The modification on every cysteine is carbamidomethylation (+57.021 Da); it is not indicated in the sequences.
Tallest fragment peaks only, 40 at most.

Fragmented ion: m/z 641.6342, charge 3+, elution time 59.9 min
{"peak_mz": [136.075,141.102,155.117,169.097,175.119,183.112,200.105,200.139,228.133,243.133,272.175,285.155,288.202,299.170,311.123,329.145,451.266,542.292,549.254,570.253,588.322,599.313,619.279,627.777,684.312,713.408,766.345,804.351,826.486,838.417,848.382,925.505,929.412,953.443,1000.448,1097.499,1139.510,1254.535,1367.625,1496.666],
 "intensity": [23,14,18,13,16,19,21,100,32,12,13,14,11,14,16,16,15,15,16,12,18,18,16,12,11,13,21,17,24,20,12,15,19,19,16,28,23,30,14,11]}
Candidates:
1) NIAQELDGEDSYHYLR (confidence 99%)
PTMs: none; Chemical formula: C83H123N23O30; Precursor mass error: +0.1 ppm; Explained intensity: 57%; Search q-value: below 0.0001
Peak labels: 136.08 imm. Y, 175.12 y1, 200.14 a2, 228.13 b2, 243.13 internal EL, 288.20 y2, 299.17 b3, 329.15 internal AQE, 451.27 y3, 570.25 y9++, 588.32 y4, 627.78 y10++, 684.31 y11++, 804.35 y13-NH3++, 838.42 y6, 848.38 y14++, 953.44 y7, 1139.51 y9, 1254.54 y10, 1367.63 y11, 1496.67 y12
Apparently also in the isolation window: VKDAVITVPAYFNDSQR/3 at m/z 641.67, with 619.28 y5, 766.35 y6, 929.41 y7, 1000.45 y8, 1097.50 y9

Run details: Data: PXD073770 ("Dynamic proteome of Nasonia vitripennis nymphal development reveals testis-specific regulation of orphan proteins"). Sampled organism(s): Nasonia vitripennis. The digest was prepared with trypsin. Instrument = Q Exactive HF.